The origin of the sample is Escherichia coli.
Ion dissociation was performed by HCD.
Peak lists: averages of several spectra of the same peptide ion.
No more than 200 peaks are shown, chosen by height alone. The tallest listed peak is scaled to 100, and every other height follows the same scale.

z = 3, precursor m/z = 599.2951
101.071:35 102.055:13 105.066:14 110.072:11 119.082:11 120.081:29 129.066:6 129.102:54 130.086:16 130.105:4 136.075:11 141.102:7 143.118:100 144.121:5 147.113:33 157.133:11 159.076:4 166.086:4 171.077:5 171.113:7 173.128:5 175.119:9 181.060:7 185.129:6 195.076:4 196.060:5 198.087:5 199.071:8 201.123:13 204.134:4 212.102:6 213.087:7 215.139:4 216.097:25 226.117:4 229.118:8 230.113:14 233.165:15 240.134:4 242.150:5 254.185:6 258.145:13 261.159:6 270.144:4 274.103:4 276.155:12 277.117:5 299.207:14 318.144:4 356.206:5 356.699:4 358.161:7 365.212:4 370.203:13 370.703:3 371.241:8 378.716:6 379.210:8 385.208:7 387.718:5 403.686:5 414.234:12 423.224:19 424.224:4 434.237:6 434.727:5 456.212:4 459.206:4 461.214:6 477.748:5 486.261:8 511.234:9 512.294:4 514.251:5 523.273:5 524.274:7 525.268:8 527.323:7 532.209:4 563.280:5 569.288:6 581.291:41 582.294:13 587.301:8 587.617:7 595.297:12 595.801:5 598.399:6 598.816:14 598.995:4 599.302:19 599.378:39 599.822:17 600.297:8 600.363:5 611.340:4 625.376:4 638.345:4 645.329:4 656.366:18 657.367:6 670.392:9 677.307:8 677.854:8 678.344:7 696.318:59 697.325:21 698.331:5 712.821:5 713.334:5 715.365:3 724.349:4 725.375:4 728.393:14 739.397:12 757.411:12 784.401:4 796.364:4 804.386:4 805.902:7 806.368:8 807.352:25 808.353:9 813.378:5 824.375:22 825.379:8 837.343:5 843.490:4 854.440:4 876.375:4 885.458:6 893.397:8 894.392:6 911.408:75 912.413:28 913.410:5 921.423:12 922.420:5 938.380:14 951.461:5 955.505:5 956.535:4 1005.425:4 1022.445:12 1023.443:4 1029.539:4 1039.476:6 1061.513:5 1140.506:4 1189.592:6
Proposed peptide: (cam)-LKDLETQSQDGTFEK - 0.50; or LK(cam)DLETQSQDGTFEK - 0.45
The peaks do not settle the modification site.
Assigned peaks (first sequence): a1 = 143.118, y8 = 911.408, y6 = 696.318, y1-H2O = 129.102, y5 = 581.291, imm(Q) = 101.071, y1 = 147.113, imm(F) = 120.081, y8+i = 912.413, y7-NH3 = 807.352, int. QS = 216.097, y7 = 824.375, y6+i = 697.325, y3 = 423.224, prec^3 = 599.302, b5 = 656.366, y1-NH3 = 130.086, b2 = 299.207, int. TQ = 230.113, imm(E) = 102.055, int. DL-CO = 201.123, y5+i = 582.294, y2-H2O = 258.145, b6-H2O^2 = 370.203, b6-H2O = 739.397, y9-NH3 = 1022.445, b3 = 414.234, y2 = 276.155, b6 = 757.411, y9-H2O^2 = 511.234, y7-NH3+i = 808.353, y7-H2O = 806.368, y7+i = 825.379, int. DL = 229.118, int. KDLE = 486.261, b6^2 = 379.210, y8-H2O = 893.397, y4 = 524.274, int. DLE = 358.161, b2-H2O^2 = 141.102, b4 = 527.323, b1 = 171.113, y8-H2O+i = 894.392, b7 = 885.458, b5+i = 657.367, b7-H2O^2 = 434.237, y9 = 1039.476, int. TQ-H2O = 212.102, a1+i = 144.121, int. QS-H2O = 198.087, b8-H2O^2 = 477.748, y6+2i = 698.331, y14^2 = 813.378, y5-H2O = 563.280, y7-H2O^2 = 403.686, int. FE = 277.117, y8+2i = 913.410, b7-NH3^2 = 434.727, y9-NH3+i = 1023.443, int. GT = 159.076, y1-H2O+i = 130.105, y14-H2O^2 = 804.386, y10 = 1140.506, int. DGT = 274.103, int. DLET = 459.206, y3+i = 424.224, b5-H2O = 638.345, y8^2 = 456.212, b6-H2O^2+i = 370.703